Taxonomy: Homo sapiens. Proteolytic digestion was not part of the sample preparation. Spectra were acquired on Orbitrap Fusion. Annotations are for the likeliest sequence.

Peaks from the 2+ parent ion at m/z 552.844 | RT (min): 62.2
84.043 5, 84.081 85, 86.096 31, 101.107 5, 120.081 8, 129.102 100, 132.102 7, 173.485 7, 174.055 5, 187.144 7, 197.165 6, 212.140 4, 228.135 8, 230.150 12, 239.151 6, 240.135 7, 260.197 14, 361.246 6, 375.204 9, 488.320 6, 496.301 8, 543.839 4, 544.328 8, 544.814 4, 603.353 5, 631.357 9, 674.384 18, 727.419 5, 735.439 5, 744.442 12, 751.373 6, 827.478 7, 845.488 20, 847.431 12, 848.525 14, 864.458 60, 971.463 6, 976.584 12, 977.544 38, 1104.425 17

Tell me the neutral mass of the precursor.
1103.673 Da, found by subtracting 1.00728 from the m/z and multiplying the difference by 2.

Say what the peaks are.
[(132.102, "y1+ +L"), (260.197, "y2+ +K"), (361.246, "y3+ +T"), (735.439, "y6+ +NFL"), (848.525, "y7+ +L"), (976.584, "y8+ +Q"), (631.357, "b5+"), (744.442, "b6+ +L"), (845.488, "b7+ +T"), (239.151, "b2-H2O+"), (240.135, "b2-NH3+"), (727.419, "b6-NH3+"), (827.478, "b7-H2O+"), (101.107, "a1+"), (543.839, "precursor-H2O++"), (544.328, "precursor-NH3++"), (375.204, "internal-LNF"), (84.043, "immonium Q-NH3"), (84.081, "immonium K-NH3"), (86.096, "immonium L/I"), (120.081, "immonium F")]

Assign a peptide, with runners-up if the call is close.
KQLNFLTKL (0.99)

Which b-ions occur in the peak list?
b5, b6 and b7.